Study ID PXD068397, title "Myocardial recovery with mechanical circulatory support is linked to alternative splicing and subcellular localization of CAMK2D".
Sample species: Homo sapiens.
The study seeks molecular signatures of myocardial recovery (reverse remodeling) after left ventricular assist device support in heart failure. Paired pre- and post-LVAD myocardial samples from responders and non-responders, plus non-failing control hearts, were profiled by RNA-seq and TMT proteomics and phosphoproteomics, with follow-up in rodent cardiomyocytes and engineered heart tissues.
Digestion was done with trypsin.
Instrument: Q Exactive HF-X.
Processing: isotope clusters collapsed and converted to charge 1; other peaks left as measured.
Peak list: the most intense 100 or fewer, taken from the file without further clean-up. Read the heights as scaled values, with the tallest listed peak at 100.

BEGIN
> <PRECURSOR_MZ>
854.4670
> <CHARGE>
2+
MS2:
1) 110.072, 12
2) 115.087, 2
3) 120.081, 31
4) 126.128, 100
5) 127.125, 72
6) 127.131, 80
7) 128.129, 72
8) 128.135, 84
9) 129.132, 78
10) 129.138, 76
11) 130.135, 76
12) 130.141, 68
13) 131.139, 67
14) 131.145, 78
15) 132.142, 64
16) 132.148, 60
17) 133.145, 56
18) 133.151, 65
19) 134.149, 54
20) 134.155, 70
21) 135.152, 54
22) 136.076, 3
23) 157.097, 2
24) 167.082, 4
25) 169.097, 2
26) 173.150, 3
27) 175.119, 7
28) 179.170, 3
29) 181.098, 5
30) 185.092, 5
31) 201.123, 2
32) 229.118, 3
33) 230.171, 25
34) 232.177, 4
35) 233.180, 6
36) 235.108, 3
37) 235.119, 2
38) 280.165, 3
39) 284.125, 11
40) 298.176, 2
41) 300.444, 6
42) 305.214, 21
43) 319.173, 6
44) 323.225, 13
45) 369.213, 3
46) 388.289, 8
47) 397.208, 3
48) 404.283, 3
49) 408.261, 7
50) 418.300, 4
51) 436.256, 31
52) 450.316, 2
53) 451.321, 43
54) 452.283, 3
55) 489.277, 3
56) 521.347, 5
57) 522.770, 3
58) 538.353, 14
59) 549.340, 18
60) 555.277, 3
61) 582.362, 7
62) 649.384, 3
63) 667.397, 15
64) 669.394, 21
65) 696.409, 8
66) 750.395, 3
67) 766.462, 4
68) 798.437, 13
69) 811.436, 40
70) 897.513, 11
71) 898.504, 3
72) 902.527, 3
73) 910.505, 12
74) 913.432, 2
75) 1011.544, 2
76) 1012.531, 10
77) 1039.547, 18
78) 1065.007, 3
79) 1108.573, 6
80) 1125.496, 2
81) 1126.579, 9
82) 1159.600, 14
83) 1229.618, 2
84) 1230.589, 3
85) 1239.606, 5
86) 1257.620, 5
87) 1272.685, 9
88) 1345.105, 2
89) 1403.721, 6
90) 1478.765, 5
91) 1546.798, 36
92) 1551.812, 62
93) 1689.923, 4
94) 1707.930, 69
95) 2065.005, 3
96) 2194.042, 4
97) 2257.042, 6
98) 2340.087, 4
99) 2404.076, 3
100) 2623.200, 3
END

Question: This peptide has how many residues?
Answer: Length: 9 residues.

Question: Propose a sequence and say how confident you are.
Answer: [+304.2071]-MIFDVESMK[+304.2071] (near certain)

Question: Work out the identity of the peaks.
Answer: 120.081 [imm(F)] | 126.128 [reporter] | 127.125 [reporter] | 127.131 [reporter] | 128.129 [reporter] | 128.135 [reporter] | 129.132 [reporter] | 129.138 [reporter] | 130.135 [reporter] | 130.141 [reporter] | 131.139 [reporter] | 131.145 [reporter] | 132.142 [reporter] | 132.148 [reporter] | 133.145 [reporter] | 133.151 [reporter] | 134.149 [reporter] | 134.155 [reporter] | 135.152 [reporter] | 201.123 [VE-CO internal] | 229.118 [VE internal] | 305.214 [intact tag] | 408.261 [a1] | 436.256 [b1] | 451.321 [y1] | 521.347 [a2] | 549.340 [b2] | 582.362 [y2] | 669.394 [y3] | 696.409 [b3] | 798.437 [y4] | 811.436 [b4] | 897.513 [y5] | 910.505 [b5] | 1012.531 [y6] | 1039.547 [b6] | 1108.573 [b7-H2O] | 1126.579 [b7] | 1159.600 [y7] | 1229.618 [a8] | 1239.606 [b8-H2O] | 1257.620 [b8] | 1272.685 [y8] | 1707.930 [precursor]

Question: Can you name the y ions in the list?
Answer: y1, y2, y3, y4, y5, y6, y7 and y8.